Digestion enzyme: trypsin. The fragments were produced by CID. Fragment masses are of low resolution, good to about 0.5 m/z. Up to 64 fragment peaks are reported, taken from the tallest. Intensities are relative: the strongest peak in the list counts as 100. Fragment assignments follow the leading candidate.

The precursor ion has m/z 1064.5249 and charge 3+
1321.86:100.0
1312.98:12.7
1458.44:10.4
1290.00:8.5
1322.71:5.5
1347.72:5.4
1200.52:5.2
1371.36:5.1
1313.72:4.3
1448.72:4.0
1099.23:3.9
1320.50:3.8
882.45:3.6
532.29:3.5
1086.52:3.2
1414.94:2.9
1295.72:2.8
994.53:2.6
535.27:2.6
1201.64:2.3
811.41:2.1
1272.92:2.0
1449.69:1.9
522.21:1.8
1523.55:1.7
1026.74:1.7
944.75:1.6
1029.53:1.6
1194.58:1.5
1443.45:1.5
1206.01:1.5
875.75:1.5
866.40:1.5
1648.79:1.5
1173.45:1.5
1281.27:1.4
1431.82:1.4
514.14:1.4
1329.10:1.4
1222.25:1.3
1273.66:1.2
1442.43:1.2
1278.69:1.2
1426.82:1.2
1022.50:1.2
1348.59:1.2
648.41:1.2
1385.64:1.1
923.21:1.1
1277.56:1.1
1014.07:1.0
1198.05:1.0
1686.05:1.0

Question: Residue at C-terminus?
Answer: Lysine, symbol K.

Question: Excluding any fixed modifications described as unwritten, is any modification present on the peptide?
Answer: Yes. Modification(s): oxidation on M21 and carbamidomethylation on C27.

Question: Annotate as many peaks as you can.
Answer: 535.27 = y4 | 811.41 = y6 | 882.45 = y7 | 1086.52 = y9 | 1200.52 = y10 | 1347.72 = y11 | 1448.72 = y12 | 1648.79 = y14 | 1099.23 = y19++ | 1321.86 = y23++ | 1371.36 = y24++ | 1414.94 = y25++ | 1458.44 = y26++ | 532.29 = b5-H2O | 1312.98 = y23-H2O++ or y23-NH3++ | 1201.64 = y10 isotope | 1348.59 = y11 isotope | 1449.69 = y12 isotope

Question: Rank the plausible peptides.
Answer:
  YLSSVPSNFIGHLQSLTFNGM(ox)AYIDLC(cam)K, 99%

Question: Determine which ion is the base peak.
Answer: Ion y23++ is the peak at m/z 1321.86: the last 23 residues (PSNFIGHLQSLTFNGMAYIDLCK), charge 2+.